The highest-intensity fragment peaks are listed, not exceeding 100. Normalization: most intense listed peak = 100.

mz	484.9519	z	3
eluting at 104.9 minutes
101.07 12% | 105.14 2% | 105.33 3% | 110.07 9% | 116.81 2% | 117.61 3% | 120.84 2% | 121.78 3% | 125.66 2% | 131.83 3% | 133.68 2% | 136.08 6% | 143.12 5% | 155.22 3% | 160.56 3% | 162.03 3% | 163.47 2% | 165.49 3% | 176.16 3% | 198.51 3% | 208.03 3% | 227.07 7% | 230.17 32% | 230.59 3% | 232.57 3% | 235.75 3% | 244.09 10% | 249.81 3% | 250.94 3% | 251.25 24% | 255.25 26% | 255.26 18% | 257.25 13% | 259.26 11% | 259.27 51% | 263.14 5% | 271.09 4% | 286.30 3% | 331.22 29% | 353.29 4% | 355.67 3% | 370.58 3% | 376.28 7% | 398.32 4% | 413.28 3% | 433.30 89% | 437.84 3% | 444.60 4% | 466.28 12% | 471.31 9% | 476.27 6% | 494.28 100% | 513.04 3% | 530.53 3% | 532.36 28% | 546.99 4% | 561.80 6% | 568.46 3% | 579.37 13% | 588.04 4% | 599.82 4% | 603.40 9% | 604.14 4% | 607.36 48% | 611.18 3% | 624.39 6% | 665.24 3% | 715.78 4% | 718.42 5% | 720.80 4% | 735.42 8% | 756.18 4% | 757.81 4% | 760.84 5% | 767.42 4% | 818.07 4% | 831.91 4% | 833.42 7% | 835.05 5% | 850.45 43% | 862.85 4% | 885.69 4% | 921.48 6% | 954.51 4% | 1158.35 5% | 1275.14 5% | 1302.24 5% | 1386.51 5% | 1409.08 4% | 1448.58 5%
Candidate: (+229.16)-TYIQDAVGK(+229.16) (99%)
Modified residues: a TMT 6/10/11-plex tag on the N-terminus and a TMT 6/10/11-plex tag on K9; Error: -3.5 ppm; Matched intensity: 55%; Bonds covered: 8 of 8; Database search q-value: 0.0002; Protein match: Uncharacterized protein (MGAL_10B055462, A0A8B6GZE3); Observed mass: 1451.834 Da
Matched peaks: 494.28 b2, 433.30 y2, 607.36 b3, 850.45 b5, 230.17 intact tag, 331.22 b1, 532.36 y3, 579.37 a3, 101.07 imm. Q, 466.28 a2, 244.09 internal QD, 603.40 y4, 735.42 b4, 376.28 y1, 833.42 b5-NH3, 136.08 imm. Y, 921.48 b6, 476.27 b2-H2O, 718.42 y5

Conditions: The sample was obtained from Mytilus galloprovincialis. Peptides were produced with trypsin as the protease. What were the spectra measured on? LTQ Orbitrap Elite.